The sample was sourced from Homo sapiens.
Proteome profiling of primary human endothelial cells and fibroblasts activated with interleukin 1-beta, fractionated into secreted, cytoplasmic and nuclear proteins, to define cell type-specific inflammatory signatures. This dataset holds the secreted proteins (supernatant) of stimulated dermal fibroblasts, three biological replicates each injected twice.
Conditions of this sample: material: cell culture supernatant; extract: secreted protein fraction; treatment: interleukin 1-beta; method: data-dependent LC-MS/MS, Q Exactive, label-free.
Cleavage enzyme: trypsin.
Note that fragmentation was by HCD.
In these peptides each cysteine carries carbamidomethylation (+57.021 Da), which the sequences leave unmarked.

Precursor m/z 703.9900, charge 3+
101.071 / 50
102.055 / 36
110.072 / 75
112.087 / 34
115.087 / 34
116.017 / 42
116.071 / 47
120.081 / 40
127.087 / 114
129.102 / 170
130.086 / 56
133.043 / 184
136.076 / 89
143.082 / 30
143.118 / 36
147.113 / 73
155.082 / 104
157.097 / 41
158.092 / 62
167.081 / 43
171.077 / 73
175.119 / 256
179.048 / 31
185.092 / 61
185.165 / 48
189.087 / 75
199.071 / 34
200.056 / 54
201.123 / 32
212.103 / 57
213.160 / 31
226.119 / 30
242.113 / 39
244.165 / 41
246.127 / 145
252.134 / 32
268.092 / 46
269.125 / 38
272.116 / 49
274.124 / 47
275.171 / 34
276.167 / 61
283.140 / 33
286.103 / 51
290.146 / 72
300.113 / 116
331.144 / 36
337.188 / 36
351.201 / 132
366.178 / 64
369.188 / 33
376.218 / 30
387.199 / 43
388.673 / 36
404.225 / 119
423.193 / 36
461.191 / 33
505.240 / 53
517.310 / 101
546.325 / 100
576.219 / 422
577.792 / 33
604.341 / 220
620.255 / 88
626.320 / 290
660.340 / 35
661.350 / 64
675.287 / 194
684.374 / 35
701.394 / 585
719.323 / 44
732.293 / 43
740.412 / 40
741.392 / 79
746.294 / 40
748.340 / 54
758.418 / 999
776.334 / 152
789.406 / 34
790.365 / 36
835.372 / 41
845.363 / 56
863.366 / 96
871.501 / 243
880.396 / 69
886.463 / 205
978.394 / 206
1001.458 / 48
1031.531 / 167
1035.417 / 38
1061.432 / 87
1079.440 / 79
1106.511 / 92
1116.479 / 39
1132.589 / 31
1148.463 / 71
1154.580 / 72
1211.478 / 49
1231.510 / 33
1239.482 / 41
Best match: GRSCDVTSN(deam)TCLGPSIQTR (99%)
Modifications: deamidation on N9; Molecular formula: C82H140N28O33S2; Precursor neutral mass: 2108.948 Da
What each peak is: 758.418 y7 | 701.394 y6 | 576.219 b5 | 175.119 y1 | 871.501 y8 | 604.341 y5 | 978.394 b9 | 675.287 b6 | 133.043 immonium C(cam) | 1031.531 y9 | 776.334 b7 | 246.127 internal CL-CO | 351.201 y6²⁺ | 404.225 y3 | 127.087 internal GP-CO | 155.082 internal GP | 517.310 y4 | 863.366 b8 | 1061.432 b10-H2O | 741.392 y7-NH3 | 1079.440 b10 | 189.087 internal TS | 171.077 internal TS-H2O | 158.092 y1-NH3 | 276.167 y2 | 185.092 internal PS | 845.363 b8-H2O | 748.340 a7 | 101.071 immonium Q | 1211.478 a11 | 274.124 internal CL | 387.199 y3-NH3 | 167.081 internal PS-H2O | 835.372 a8 | 1239.482 b11 | 157.097 internal PS-CO | 740.412 y7-H2O | 242.113 internal GPS | 388.673 b7²⁺ | 331.144 internal CLG | 684.374 y6-NH3 | 112.087 immonium R-NH3 | 461.191 b4 | 201.123 internal VT | 1132.589 y10